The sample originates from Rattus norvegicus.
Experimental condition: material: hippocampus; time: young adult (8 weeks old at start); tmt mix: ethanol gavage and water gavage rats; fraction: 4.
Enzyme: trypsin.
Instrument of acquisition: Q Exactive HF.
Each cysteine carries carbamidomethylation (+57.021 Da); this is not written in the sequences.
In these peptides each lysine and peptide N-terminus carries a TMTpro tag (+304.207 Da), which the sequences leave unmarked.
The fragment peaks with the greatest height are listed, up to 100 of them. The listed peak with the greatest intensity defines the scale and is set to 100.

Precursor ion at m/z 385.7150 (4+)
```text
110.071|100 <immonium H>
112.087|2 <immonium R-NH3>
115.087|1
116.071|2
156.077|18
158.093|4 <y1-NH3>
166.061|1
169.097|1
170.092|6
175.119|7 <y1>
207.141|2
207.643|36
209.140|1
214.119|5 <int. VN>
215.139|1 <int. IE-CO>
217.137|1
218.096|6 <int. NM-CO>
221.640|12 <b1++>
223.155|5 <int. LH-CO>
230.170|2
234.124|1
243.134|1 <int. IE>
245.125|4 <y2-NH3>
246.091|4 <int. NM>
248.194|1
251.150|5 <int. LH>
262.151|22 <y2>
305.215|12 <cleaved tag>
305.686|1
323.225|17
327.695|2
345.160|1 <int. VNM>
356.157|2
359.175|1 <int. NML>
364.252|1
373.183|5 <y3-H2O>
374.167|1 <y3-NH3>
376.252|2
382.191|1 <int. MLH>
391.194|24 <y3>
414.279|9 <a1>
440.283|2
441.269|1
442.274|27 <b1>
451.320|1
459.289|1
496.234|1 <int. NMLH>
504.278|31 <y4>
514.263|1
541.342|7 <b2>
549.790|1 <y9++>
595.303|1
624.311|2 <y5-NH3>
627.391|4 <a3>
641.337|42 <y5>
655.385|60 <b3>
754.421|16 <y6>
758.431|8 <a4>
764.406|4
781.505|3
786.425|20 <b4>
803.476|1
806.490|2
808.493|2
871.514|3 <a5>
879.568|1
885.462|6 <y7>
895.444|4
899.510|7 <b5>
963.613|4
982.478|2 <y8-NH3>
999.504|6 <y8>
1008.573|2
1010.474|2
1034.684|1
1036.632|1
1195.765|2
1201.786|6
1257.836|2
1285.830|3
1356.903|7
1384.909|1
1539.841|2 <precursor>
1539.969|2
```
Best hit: HVNMLHIESR
Est. probability: 99%
PTMs: only the fixed ones
Chemical formula: C60[13C]7H111N19[15N]2O18S
Theoretical neutral mass: 1538.8312 Da
Share of listed intensity explained: 76%
Bond coverage: 9 of 9
Source protein: Tryptophan 5-hydroxylase 2 (Tph2, Q8CGU9)
Neutral mass: 1538.831 Da
Residues whose order the peaks leave open: none